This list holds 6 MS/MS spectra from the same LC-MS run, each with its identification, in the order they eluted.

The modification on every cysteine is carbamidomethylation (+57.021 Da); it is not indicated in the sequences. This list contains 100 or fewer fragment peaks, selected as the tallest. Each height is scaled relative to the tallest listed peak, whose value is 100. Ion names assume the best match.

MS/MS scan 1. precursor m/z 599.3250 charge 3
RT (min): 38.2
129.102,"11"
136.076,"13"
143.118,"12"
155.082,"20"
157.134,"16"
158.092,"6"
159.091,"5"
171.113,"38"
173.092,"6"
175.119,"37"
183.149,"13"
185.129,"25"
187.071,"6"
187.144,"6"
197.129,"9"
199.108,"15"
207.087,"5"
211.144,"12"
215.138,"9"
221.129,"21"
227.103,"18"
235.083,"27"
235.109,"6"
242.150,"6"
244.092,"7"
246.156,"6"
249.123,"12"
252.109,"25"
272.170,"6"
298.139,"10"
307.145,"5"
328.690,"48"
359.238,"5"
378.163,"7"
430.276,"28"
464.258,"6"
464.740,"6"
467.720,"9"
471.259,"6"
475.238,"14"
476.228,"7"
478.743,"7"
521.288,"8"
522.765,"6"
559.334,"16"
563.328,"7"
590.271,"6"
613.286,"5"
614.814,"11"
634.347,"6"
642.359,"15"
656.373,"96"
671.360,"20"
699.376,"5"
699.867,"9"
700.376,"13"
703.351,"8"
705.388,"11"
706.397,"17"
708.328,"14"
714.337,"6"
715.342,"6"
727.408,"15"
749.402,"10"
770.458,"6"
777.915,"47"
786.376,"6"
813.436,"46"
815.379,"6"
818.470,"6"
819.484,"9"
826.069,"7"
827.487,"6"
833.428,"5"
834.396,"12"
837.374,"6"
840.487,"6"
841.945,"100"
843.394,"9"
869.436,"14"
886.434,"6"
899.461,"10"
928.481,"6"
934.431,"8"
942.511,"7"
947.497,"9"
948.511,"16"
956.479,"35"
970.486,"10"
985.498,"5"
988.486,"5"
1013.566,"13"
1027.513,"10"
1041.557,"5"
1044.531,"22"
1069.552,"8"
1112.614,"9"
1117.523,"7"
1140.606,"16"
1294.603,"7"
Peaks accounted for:
  175.119 y1+ +R
  246.156 y2+ +A
  359.238 y3+ +L
  430.276 y4+ +A
  656.373 y6+ +PE
  328.690 y6++
  727.408 y7+ +A
  840.487 y8+ +L
  642.359 y12++
  699.867 y13++ +D
  749.402 y14++ +V
  777.915 y15++ +G
  813.436 y16++ +A
  841.945 y17++ +G
  171.113 b2+ +LG
  242.150 b3+ +A
  956.479 b10+
  478.743 b10++
  1069.552 b11+ +L
  1140.606 b12+ +A
  158.092 y1-NH3+
  833.428 y17-NH3++
  143.118 a2+
  928.481 a10+
  157.134 int. LA-CO
  185.129 int. LA
  187.071 int. GE
  199.108 int. PE-CO
  227.103 int. PE
  298.139 int. APE
Best match: LGAGVDRTGELAPEALAR, 0.99
Elemental formula: C76H130N24O26 | Precursor neutral mass: 1794.953 Da
Apparently also in the isolation window: TFEIATTGTVR, charge 2, m/z 598.32; its peaks: b2+ 249.123, b3+ 378.163, y6+ 634.347, y7+ 705.388, y8+ 818.470

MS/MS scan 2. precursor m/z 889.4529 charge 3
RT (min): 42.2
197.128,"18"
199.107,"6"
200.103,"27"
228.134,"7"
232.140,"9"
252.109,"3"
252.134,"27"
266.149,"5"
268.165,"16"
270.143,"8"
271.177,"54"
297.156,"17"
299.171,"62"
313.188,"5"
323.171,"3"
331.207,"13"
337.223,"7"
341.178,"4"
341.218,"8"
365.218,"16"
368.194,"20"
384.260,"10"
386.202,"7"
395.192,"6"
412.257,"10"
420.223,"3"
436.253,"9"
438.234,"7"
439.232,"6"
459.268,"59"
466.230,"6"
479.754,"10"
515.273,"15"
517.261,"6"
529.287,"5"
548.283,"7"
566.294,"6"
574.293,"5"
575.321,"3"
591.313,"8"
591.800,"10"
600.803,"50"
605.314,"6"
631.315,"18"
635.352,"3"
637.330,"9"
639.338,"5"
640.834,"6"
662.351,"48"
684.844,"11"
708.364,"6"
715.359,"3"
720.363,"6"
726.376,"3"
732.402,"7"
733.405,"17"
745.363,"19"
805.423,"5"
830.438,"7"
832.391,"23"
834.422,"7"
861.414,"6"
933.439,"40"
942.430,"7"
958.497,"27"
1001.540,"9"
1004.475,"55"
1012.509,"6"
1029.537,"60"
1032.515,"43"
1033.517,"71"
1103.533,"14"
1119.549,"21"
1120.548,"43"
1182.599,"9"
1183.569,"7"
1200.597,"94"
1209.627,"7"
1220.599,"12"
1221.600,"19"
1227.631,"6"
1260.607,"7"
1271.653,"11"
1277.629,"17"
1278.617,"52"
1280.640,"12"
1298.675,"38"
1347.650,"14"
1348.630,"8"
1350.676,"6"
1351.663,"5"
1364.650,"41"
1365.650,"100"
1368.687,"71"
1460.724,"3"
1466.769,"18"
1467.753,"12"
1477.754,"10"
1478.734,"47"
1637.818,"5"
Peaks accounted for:
  232.140 y2+ +GR
  459.268 y5+ +GGI
  574.293 y6+ +D
  631.315 y7+ +G
  745.363 y8+ +N
  832.391 y9+ +S
  933.439 y10+ +T
  1004.475 y11+ +A
  1103.533 y12+ +V
  1200.597 y13+ +P
  600.803 y13++
  1368.687 y15+ +PA
  684.844 y15++
  720.363 y16++ +A
  1637.818 y18+ +PT
  395.192 b4+
  466.230 b5+ +A
  662.351 b7+ +PV
  830.438 b9+ +PA
  958.497 b10+ +Q
  1029.537 b11+ +A
  1227.631 b13+ +PT
  1298.675 b14+ +A
  1466.769 b16+ +PA
  1182.599 y13-H2O+
  1183.569 y13-NH3+
  591.800 y13-H2O++
  1350.676 y15-H2O+
  1351.663 y15-NH3+
  1012.509 b11-NH3+
  1209.627 b13-H2O+
  270.143 a3+
  438.234 a5+
  1001.540 a11+
  197.128 int. PV
  199.107 int. PT
  228.134 int. GGI
  266.149 int. PAP
  268.165 int. APV
  297.156 int. PAQ
  365.218 int. PAPV
  368.194 int. PAQA
  436.253 int. PAPVA
  566.294 int. PAQAPT
  591.313 int. PEPAPV
Best match: APEPAPVPAQAPTAPAPVATSNGDGGIGR, 0.99
Elemental formula: C115H184N34O39 | Precursor neutral mass: 2665.337 Da
Apparently also in the isolation window: AAGVISGTSPSDSAMIGVR, charge 2, m/z 888.45; its peaks: b3+ 200.103, b4+ 299.171, y3+ 331.207, b5+ 412.257, y7+ 733.405, y10+ 1032.515, y11+ 1119.549, y12+ 1220.599, y14+ 1364.650

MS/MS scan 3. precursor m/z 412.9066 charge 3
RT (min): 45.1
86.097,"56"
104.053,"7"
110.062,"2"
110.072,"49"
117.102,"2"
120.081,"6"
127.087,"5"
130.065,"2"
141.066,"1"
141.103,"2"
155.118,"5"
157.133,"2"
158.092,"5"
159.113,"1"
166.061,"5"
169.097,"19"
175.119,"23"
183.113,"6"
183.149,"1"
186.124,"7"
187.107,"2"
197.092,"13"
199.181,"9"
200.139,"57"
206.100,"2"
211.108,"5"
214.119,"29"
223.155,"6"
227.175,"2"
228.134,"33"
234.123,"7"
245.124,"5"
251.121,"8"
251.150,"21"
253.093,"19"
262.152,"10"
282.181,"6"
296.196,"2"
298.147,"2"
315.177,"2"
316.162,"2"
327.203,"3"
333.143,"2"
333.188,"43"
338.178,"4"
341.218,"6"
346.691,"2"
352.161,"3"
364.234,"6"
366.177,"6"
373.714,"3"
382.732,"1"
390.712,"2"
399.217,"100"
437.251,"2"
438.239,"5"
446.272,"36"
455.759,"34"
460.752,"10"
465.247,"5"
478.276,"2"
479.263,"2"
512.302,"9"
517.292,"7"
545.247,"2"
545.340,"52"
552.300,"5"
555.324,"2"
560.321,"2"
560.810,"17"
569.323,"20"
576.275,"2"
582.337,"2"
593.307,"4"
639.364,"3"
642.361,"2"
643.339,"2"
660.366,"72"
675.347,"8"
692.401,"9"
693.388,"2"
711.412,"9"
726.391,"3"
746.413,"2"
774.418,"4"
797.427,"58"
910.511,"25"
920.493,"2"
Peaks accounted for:
  175.119 y1+ +R
  262.152 y2+ +S
  333.188 y3+ +A
  446.272 y4+ +L
  545.340 y5+ +V
  660.366 y6+ +D
  797.427 y7+ +H
  399.217 y7++
  910.511 y8+ +L
  455.759 y8++
  512.302 y9++ +I
  569.323 y10++ +N
  214.119 b2+ +VN
  327.203 b3+ +I
  346.691 b6++ +LHD
  158.092 y1-NH3+
  245.124 y2-NH3+
  315.177 y3-H2O+
  316.162 y3-NH3+
  642.361 y6-H2O+
  643.339 y6-NH3+
  560.810 y10-NH3++
  197.092 b2-NH3+
  560.321 b5-NH3+
  675.347 b6-NH3+
  338.178 b6-NH3++
  774.418 b7-NH3+
  186.124 a2+
  199.181 int. IL-CO
  200.139 int. NI-CO
  223.155 int. LH-CO
  227.175 int. IL
  228.134 int. NI
  251.150 int. LH
  253.093 int. HD
  341.218 int. NIL
  352.161 int. HDV
  364.234 int. ILH
  366.177 int. LHD
  465.247 int. LHDV
  478.276 int. NILH
  479.263 int. ILHD
  86.097 imm. L/I
  110.072 imm. H
Best match: VNILHDVLASR, 0.99
Elemental formula: C54H93N17O16 | Precursor neutral mass: 1235.698 Da

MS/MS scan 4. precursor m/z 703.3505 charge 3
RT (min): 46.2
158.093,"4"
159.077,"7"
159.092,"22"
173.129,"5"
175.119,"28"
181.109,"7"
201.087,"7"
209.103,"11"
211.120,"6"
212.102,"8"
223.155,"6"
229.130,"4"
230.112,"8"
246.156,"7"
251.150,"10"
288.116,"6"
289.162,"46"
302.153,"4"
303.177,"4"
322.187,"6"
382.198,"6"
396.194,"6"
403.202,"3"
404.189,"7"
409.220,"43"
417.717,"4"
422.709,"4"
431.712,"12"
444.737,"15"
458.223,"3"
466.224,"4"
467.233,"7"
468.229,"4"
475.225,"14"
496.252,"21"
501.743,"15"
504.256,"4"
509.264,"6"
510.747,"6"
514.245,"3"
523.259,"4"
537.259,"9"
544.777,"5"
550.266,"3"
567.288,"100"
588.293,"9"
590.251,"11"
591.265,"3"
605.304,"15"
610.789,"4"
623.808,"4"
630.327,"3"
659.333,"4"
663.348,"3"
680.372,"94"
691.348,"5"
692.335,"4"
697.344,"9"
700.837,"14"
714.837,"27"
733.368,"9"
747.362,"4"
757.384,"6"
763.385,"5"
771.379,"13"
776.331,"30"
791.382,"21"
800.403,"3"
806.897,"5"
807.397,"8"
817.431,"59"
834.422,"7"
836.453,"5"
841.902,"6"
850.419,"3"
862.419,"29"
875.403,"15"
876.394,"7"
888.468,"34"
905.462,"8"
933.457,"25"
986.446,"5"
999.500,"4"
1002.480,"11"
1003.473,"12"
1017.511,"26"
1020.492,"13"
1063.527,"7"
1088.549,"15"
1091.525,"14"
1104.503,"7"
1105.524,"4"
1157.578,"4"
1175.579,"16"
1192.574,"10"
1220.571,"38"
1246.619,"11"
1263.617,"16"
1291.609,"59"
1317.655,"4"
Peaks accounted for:
  175.119 y1+ +R
  246.156 y2+ +A
  409.220 y3+ +Y
  496.252 y4+ +S
  567.288 y5+ +A
  680.372 y6+ +L
  817.431 y7+ +H
  888.468 y8+ +A
  444.737 y8++
  1017.511 y9+ +E
  509.264 y9++
  1088.549 y10+ +A
  544.777 y10++
  1175.579 y11+ +S
  588.293 y11++
  1246.619 y12+ +A
  623.808 y12++
  1317.655 y13+ +A
  659.333 y13++
  504.256 b4+
  605.304 b5+ +T
  791.382 b6+ +W
  396.194 b6++
  862.419 b7+ +A
  431.712 b7++
  933.457 b8+ +A
  467.233 b8++
  1020.492 b9+ +S
  510.747 b9++
  1091.525 b10+ +A
  1220.571 b11+ +E
  610.789 b11++
  1291.609 b12+ +A
  714.837 b13++ +H
  771.379 b14++ +L
  806.897 b15++ +A
  850.419 b16++ +S
  158.093 y1-NH3+
  229.130 y2-NH3+
  550.266 y5-NH3+
  663.348 y6-NH3+
  800.403 y7-NH3+
  999.500 y9-H2O+
  1157.578 y11-H2O+
  211.120 b2-NH3+
  422.709 b7-H2O++
  458.223 b8-H2O++
  1002.480 b9-H2O+
  1003.473 b9-NH3+
  501.743 b9-H2O++
  537.259 b10-H2O++
  841.902 b16-NH3++
  763.385 a6+
  834.422 a7+
  905.462 a8+
  1063.527 a10+
  1192.574 a11+
  1263.617 a12+
  697.344 precursor-H2O+++
  159.077 int. AS
  181.109 int. AH-CO
  201.087 int. AE
  209.103 int. AH
  212.102 int. AAS-H2O
  223.155 int. HL-CO
  230.112 int. AAS
  251.150 int. HL
  322.187 int. AHL
  159.092 imm. W
  807.397 b15++ 13C
Best match: AREFTWAASAEAHLASYAR, 0.99
Elemental formula: C94H138N28O28 | Precursor neutral mass: 2107.030 Da

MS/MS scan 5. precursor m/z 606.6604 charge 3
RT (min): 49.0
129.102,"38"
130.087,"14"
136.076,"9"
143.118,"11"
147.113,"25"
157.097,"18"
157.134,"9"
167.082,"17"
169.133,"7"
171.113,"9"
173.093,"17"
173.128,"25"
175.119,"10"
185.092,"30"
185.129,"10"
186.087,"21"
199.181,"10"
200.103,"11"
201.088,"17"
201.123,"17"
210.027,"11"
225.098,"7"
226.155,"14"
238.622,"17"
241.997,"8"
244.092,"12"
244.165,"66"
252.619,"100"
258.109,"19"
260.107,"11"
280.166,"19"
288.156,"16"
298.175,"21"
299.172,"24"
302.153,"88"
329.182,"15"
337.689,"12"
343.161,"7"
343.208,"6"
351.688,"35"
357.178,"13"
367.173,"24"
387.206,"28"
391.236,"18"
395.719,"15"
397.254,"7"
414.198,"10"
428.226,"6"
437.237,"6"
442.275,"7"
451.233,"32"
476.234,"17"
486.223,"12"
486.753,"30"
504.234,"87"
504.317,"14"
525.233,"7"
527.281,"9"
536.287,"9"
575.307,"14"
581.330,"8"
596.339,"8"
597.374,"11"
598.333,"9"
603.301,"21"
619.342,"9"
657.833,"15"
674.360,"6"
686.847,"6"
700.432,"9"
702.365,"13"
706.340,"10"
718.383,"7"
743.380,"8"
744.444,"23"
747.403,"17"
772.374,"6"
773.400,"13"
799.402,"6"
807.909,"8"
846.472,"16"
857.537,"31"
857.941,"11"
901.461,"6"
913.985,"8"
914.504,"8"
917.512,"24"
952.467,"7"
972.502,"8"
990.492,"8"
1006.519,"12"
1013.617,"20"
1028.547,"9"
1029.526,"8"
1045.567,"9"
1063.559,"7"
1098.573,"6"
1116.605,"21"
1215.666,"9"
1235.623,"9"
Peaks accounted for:
  147.113 y1+ +K
  244.165 y2+ +P
  391.236 y3+ +F
  504.317 y4+ +L
  619.342 y5+ +D
  747.403 y6+ +Q
  846.472 y7+ +V
  917.512 y8+ +A
  1045.567 y9+ +Q
  1116.605 y10+ +A
  1215.666 y11+ +V
  225.098 b2+ +HS
  367.173 b4+ +AA
  504.234 b5+ +H
  252.619 b5++
  603.301 b6+ +V
  302.153 b6++
  702.365 b7+ +V
  351.688 b7++
  773.400 b8+ +A
  387.206 b8++
  901.461 b9+ +Q
  451.233 b9++
  972.502 b10+ +A
  486.753 b10++
  536.287 b11++ +V
  657.833 b13++ +QD
  129.102 y1-H2O+
  130.087 y1-NH3+
  226.155 y2-H2O+
  1028.547 y9-NH3+
  486.223 b5-H2O+
  527.281 b11-H2O++
  476.234 a5+
  575.307 a6+
  143.118 int. VA-CO
  171.113 int. VA
  200.103 int. AQ
  244.092 int. QD
  299.172 int. VAQ
  343.161 int. VQD
  357.178 int. QDL
  414.198 int. AVQD
Best match: HSAAHVVAQAVQDLFPK, 0.99
Elemental formula: C82H128N24O23 | Precursor neutral mass: 1816.959 Da

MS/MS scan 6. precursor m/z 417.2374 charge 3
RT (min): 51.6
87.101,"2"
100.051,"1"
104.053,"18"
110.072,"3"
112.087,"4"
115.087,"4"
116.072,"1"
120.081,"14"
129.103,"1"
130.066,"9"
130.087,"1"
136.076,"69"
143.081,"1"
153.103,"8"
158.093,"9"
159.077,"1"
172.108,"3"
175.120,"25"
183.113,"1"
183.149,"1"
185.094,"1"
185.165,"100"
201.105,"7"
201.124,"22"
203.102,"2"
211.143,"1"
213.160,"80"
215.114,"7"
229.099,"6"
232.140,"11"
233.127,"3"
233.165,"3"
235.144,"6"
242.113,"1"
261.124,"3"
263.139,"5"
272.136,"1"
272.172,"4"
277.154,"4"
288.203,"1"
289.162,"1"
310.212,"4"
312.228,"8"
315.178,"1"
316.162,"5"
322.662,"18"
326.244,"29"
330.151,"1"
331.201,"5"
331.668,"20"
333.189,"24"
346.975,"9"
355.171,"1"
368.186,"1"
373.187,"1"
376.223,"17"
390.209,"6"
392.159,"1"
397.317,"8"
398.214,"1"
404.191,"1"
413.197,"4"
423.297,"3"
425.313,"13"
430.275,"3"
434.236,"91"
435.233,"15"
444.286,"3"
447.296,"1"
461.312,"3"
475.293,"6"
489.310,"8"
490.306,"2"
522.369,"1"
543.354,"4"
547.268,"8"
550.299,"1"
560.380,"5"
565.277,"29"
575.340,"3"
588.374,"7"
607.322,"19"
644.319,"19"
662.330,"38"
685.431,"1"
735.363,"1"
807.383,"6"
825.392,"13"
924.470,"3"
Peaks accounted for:
  175.120 y1+ +R
  232.140 y2+ +G
  333.189 y3+ +T
  434.236 y4+ +T
  565.277 y5+ +M
  662.330 y6+ +P
  331.668 y6++
  825.392 y7+ +Y
  413.197 y7++
  924.470 y8+ +V
  213.160 b2+ +LV
  326.244 b3+ +L
  425.313 b4+ +V
  588.374 b5+ +Y
  685.431 b6+ +P
  158.093 y1-NH3+
  215.114 y2-NH3+
  315.178 y3-H2O+
  316.162 y3-NH3+
  547.268 y5-H2O+
  644.319 y6-H2O+
  322.662 y6-H2O++
  807.383 y7-H2O+
  404.191 y7-H2O++
  185.165 a2+
  397.317 a4+
  560.380 a5+
  159.077 int. TG
  185.094 int. TT-H2O
  201.105 int. PM-CO
  203.102 int. TT
  229.099 int. PM
  233.127 int. YP-CO
  235.144 int. VY-CO
  261.124 int. YP
  263.139 int. VY
  312.228 int. VLV
  330.151 int. PMT
  376.223 int. LVY
  475.293 int. VLVY
  104.053 imm. M
  112.087 imm. R-NH3
  136.076 imm. Y
Best match: LVLVYPMTTGR, 0.99
Elemental formula: C57H96N14O15S | Precursor neutral mass: 1248.690 Da

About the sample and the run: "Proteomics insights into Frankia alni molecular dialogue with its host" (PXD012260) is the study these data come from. The sample analysed here came from Frankia alni ACN14a. The protease used was trypsin. What were the spectra measured on? Q Exactive.